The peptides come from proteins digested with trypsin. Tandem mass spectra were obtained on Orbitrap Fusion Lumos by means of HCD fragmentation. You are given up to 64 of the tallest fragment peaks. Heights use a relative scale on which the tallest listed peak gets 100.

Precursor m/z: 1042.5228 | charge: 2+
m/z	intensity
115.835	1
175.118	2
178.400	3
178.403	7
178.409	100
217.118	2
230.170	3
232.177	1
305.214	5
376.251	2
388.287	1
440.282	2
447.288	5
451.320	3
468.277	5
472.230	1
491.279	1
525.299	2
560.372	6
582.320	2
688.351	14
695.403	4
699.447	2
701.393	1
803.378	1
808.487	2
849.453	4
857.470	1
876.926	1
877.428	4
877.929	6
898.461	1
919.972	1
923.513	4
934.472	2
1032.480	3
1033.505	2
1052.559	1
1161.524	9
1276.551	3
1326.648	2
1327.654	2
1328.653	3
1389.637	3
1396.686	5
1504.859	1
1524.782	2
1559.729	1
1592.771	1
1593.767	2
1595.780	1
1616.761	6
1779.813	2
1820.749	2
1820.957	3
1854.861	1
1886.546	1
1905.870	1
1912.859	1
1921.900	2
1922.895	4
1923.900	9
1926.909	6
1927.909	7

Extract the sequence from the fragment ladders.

The precursor ion (m/z 1042.5228, charge 2+) has a neutral mass of 2083.031 Da.

Take water plus a proton (19.018) as the start and read the y series from the C-terminus:
y1 175.118: +156.100 = R
y? 688.351: +513.233 = a gap (residues unknown)
y? 803.378: +115.027 = D
y? 1032.480: +229.102 = possibly Q + T (order not shown)
y? 1161.524: +129.044 = E
y? 1276.551: +115.027 = D
y? 1389.637: +113.086 = L/I
y? 1559.729: +170.092 = possibly A + V, or G + L/I (order not shown)
y? 1616.761: +57.032 = G
Final y -> MH+: 467.28 = Y with the terminal +304.21

Take a proton (1.007) as the start and read the b series from the N-terminus:
b1 468.277: +467.270 = Y with the terminal +304.21
b2 525.299: +57.022 = G
b3 582.320: +57.021 = G
b4 695.403: +113.083 = L/I
b5 808.487: +113.084 = L/I
b6 923.513: +115.026 = D
b7 1052.559: +129.046 = E
b? 1396.686: +344.127 = a gap (residues unknown)
b? 1595.780: +199.094 = possibly A + Q (order not shown)
The gap from the last b ion to the whole peptide (MH+, less water) is 470.25, which corresponds to a gap (residues unknown)

Joining the ladders at b 1595.780 and y 175.118: 314.15 = possibly Q + W (order not shown)

The steps fix (tmtpro)-YGGLLDE{229.102}D{199.094}{314.15}R, where a mass stands for residues that they leave open. L is written for L/I.

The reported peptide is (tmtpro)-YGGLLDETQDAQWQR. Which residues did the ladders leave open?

229.102 = TQ (calculated 229.106)
199.094 = AQ (calculated 199.096)
314.15 = WQ (calculated 314.138)
The whole peptide comes to 2083.030 Da, against 2083.031 measured.

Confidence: 99%
Matched peaks: 175.118 [y1], 688.351 [y5], 803.378 [y6], 1032.480 [y8], 1161.524 [y9], 1276.551 [y10], 1389.637 [y11], 1559.729 [y13], 1616.761 [y14], 468.277 [b1], 525.299 [b2], 582.320 [b3], 695.403 [b4], 808.487 [b5], 923.513 [b6], 1052.559 [b7], 1396.686 [b10], 1595.780 [b12], 472.230 [y3-NH3], 440.282 [a1], 1033.505 [prec-H2O++], 305.214 [cleaved tag]